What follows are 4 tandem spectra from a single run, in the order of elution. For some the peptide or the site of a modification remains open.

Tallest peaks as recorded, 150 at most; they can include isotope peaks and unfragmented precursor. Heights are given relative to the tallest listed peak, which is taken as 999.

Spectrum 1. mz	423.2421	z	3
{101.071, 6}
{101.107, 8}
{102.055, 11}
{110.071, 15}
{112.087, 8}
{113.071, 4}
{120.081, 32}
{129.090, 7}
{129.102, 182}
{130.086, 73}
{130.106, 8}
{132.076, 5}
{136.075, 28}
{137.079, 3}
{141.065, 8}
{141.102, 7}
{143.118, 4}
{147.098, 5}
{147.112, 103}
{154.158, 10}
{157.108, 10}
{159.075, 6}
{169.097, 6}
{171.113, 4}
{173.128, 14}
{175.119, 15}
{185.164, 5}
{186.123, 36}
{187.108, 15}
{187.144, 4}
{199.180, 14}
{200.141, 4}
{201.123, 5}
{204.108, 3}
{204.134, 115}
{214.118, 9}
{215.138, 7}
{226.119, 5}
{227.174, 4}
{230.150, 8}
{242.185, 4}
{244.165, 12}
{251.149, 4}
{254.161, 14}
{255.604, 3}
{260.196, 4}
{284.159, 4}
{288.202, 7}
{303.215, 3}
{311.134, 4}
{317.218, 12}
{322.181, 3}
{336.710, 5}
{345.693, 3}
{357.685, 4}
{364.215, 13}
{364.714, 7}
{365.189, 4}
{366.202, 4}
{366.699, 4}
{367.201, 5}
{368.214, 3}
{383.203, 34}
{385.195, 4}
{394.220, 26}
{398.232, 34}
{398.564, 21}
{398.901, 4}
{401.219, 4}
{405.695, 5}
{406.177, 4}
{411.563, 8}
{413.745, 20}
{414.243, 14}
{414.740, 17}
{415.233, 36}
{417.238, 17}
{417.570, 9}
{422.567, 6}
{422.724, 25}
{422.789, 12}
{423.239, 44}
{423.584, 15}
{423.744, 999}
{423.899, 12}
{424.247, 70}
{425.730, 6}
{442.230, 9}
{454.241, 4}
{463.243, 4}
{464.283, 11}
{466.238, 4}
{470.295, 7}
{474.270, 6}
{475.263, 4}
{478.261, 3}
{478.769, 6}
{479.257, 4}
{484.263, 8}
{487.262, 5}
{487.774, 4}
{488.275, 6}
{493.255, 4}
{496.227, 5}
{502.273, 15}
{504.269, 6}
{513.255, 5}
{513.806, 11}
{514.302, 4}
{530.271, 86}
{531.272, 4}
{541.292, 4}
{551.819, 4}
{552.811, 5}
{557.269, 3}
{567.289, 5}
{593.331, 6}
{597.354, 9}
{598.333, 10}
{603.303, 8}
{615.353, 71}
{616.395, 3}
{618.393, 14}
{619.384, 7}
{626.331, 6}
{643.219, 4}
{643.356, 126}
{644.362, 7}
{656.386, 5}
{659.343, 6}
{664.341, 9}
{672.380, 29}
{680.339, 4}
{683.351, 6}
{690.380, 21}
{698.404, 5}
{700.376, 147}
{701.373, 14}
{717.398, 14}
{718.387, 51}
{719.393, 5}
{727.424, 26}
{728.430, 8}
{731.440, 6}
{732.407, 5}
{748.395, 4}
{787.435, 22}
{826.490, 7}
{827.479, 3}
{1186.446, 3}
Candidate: GTT(-18.01)SLVGGNRVPK, probability 0.70 / GT(-18.01)TSLVGGNRVPK, probability 0.15
The fragments leave the site open.
Protein: Corrinoid adenosyltransferase (DWX27_17050, A0A3E4IQC7); Taxon: Bacteroides intestinalis
Annotated peaks (first sequence): {"101.107": "immonium K", "112.087": "immonium R-NH3", "129.102": "y1-H2O", "130.086": "y1-NH3", "130.106": "y1-H2O M+1", "141.065": "b2-H2O", "147.112": "y1", "159.075": "b2", "214.118": "a3", "244.165": "y2", "311.134": "b4-H2O", "364.215": "y7++", "364.714": "y7++ M+1", "413.745": "y8++", "414.243": "y8++ M+1", "417.238": "parent-H2O+++", "417.570": "parent-H2O+++ M+1", "423.239": "parent+++", "442.230": "b5", "454.241": "b10-H2O++", "463.243": "b10++", "470.295": "y9++", "504.269": "b11-NH3++", "513.806": "y10++", "541.292": "b6", "727.424": "y7", "728.430": "y7 M+1", "826.490": "y8"}

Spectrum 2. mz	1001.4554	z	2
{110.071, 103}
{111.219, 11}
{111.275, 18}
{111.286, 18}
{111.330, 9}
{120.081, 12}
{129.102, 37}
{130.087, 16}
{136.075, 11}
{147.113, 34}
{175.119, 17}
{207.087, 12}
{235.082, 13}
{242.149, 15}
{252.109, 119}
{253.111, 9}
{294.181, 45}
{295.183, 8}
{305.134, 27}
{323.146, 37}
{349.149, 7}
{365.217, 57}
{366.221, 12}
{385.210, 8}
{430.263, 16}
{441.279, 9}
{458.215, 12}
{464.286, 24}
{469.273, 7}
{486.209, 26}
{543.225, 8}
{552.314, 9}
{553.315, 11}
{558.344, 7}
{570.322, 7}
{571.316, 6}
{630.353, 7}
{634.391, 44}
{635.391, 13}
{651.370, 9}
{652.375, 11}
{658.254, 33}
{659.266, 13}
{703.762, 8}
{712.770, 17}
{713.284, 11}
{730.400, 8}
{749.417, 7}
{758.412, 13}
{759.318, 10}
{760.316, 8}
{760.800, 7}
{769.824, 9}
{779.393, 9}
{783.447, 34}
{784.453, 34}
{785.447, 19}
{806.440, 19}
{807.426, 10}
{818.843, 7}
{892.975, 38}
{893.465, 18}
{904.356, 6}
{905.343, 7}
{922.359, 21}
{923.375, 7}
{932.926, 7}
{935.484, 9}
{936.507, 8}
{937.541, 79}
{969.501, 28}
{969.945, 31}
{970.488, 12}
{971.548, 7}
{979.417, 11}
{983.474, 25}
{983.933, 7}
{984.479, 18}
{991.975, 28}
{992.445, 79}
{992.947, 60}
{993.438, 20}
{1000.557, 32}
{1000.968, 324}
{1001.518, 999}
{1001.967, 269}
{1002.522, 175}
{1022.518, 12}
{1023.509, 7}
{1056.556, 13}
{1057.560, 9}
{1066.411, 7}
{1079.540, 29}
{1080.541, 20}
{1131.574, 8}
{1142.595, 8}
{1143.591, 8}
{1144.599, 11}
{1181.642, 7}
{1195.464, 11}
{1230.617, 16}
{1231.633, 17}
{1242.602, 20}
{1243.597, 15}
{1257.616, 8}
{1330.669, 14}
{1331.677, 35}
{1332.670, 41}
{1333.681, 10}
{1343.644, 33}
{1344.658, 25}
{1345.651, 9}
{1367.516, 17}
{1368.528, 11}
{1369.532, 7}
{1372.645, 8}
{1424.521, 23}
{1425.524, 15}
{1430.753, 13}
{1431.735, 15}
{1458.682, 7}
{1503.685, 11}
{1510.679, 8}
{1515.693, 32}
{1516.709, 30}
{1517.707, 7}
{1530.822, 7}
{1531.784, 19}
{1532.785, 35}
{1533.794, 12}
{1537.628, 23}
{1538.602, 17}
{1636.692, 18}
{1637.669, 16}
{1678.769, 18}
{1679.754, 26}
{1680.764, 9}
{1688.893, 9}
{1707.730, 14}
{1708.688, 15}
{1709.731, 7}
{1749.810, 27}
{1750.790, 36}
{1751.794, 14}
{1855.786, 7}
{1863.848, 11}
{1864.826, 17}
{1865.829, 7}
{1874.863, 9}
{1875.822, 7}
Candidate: HNAYGDTYGSEGDGLVAFK via the M+1 peak, probability 0.99
Chemical formula: C88H125N23O31; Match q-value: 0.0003
Annotated peaks: {"110.071": "immonium H", "120.081": "immonium F", "129.102": "y1-H2O", "130.087": "y1-NH3", "136.075": "immonium Y", "147.113": "y1", "235.082": "b2-NH3", "252.109": "b2", "253.111": "b2 M+1", "294.181": "y2", "295.183": "y2 M+1", "305.134": "b3-H2O", "323.146": "b3", "349.149": "internal NAY", "365.217": "y3", "366.221": "y3 M+1", "385.210": "internal DGLV", "458.215": "a4", "464.286": "y4", "486.209": "b4", "543.225": "b5", "634.391": "y6", "635.391": "y6 M+1", "658.254": "b6", "703.762": "b14-H2O++", "712.770": "b14++", "749.417": "y7", "759.318": "b7", "760.316": "b7 M+1", "760.800": "b15-NH3++", "806.440": "y8", "818.843": "b16++", "904.356": "b8-H2O", "905.343": "b8-NH3", "922.359": "b8", "935.484": "y9", "992.445": "parent-NH3++", "992.947": "parent-NH3++ M+1", "1022.518": "y10", "1066.411": "b10", "1079.540": "y11", "1080.541": "y11 M+1", "1195.464": "b11", "1242.602": "y12", "1243.597": "y12 M+1", "1343.644": "y13", "1344.658": "y13 M+1", "1345.651": "y13 M+2", "1367.516": "b13", "1368.528": "b13 M+1", "1369.532": "b13 M+2", "1424.521": "b14", "1425.524": "b14 M+1", "1458.682": "y14", "1515.693": "y15", "1516.709": "y15 M+1", "1517.707": "y15 M+2", "1537.628": "b15", "1636.692": "b16", "1678.769": "y16", "1707.730": "b17", "1749.810": "y17", "1863.848": "y18"}

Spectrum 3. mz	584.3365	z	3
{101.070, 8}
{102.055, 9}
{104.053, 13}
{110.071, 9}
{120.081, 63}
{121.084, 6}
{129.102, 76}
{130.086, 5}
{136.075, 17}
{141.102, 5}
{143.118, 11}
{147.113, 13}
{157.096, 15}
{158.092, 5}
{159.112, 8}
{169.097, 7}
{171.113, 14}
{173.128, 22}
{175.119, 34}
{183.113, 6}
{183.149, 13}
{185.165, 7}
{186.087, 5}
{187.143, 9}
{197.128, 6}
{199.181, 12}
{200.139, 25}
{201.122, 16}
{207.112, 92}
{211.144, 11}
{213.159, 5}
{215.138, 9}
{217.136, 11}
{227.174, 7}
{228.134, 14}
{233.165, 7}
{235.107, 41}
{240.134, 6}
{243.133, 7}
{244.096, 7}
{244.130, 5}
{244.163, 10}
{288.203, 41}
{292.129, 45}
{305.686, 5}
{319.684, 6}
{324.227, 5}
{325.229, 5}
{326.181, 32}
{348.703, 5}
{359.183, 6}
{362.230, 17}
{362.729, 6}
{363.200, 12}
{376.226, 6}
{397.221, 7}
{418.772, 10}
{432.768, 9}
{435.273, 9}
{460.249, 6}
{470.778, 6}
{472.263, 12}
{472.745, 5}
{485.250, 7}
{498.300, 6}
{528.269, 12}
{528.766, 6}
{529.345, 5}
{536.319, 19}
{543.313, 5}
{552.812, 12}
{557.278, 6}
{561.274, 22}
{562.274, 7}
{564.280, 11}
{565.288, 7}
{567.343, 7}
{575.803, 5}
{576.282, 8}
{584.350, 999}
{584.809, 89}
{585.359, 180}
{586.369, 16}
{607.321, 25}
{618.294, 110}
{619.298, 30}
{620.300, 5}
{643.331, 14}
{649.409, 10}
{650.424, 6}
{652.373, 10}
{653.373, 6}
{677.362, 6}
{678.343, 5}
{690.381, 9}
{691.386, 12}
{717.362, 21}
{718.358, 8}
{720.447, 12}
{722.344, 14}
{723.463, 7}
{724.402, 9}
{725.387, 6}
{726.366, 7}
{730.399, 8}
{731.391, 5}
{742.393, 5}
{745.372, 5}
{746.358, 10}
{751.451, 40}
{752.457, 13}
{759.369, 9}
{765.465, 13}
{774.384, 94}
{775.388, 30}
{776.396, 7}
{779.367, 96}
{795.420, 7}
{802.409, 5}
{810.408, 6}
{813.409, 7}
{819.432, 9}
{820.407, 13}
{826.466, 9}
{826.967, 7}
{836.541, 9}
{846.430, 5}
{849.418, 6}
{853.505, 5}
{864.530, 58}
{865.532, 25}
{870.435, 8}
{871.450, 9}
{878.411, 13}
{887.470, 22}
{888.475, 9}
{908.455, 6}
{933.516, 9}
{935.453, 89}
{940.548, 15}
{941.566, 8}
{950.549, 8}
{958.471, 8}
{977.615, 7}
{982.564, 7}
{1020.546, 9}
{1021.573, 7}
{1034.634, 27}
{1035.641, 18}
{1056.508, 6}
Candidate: VN(+0.98)GRIPILLGVGGNNTR, probability 0.90
Chemical formula: C75H131N25O23
Annotated peaks: {"158.092": "y1-NH3", "175.119": "y1", "244.130": "a3", "319.684": "b6++", "324.227": "internal IPI", "359.183": "y7++", "376.226": "b7++", "432.768": "b8++", "561.274": "y5", "562.274": "y5 M+1", "618.294": "y6", "619.298": "y6 M+1", "620.300": "y6 M+2", "717.362": "y7", "751.451": "b7", "752.457": "b7 M+1", "774.384": "y8", "775.388": "y8 M+1", "776.396": "y8 M+2", "826.466": "y16++", "826.967": "y16++ M+1", "864.530": "b8", "865.532": "b8 M+1", "870.435": "y9-NH3", "887.470": "y9", "888.475": "y9 M+1", "977.615": "b9", "1034.634": "b10", "1035.641": "b10 M+1"}

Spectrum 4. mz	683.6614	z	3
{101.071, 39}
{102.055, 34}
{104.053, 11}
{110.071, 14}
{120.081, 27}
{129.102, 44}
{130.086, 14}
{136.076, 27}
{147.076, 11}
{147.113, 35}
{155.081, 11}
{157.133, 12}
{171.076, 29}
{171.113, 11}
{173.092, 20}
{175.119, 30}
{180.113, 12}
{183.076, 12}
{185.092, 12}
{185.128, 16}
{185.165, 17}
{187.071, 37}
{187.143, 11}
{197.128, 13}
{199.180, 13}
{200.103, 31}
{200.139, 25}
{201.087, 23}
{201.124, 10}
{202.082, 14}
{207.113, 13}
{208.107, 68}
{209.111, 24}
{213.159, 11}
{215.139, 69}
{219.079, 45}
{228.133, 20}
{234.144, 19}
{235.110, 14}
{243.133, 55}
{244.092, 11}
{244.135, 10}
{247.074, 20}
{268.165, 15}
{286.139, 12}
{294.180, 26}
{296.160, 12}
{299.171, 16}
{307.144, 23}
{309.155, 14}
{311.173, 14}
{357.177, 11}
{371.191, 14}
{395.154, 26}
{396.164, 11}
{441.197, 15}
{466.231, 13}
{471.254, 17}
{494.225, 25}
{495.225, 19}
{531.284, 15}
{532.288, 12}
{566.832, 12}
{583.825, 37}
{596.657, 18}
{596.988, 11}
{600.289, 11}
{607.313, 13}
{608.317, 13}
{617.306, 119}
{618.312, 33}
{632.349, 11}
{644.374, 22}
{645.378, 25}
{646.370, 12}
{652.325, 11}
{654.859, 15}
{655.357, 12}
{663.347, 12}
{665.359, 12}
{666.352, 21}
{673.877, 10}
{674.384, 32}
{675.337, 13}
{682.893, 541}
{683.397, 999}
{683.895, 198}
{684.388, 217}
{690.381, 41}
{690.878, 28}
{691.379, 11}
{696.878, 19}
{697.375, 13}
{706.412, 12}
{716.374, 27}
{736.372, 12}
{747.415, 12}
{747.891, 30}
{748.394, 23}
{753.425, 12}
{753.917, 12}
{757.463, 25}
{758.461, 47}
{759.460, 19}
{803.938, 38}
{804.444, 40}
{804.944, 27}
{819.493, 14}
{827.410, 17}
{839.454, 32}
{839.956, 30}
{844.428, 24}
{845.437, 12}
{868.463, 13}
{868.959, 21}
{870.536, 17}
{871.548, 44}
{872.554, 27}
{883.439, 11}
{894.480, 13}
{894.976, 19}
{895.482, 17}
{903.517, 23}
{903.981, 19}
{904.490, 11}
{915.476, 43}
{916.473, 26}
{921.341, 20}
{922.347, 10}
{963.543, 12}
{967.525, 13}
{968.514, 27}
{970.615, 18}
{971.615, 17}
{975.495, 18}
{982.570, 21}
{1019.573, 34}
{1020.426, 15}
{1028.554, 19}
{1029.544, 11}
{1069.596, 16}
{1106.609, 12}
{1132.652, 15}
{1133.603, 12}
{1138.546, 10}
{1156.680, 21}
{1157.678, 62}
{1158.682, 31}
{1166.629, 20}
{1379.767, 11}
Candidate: DMSDETLEVIAQVPNVC(+57.02)K via the M+1 peak, probability 0.99
Chemical formula: C85H142N22O32S2; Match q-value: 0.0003
Annotated peaks: {"101.071": "immonium Q", "102.055": "immonium E", "104.053": "immonium M", "129.102": "y1-H2O", "130.086": "y1-NH3", "147.113": "y1", "219.079": "a2", "247.074": "b2", "307.144": "y2", "309.155": "y5++", "600.289": "y5-NH3", "617.306": "y5", "618.312": "y5 M+1", "716.374": "y6", "827.410": "y7-NH3", "844.428": "y7", "845.437": "y7 M+1", "915.476": "y8", "916.473": "y8 M+1", "921.341": "b8", "922.347": "b8 M+1", "1020.426": "b9", "1028.554": "y9"}

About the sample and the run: Proteins were cut into peptides with trypsin. The measurements used Orbitrap Exploris 480 as the mass spectrometer and HCD for fragmentation.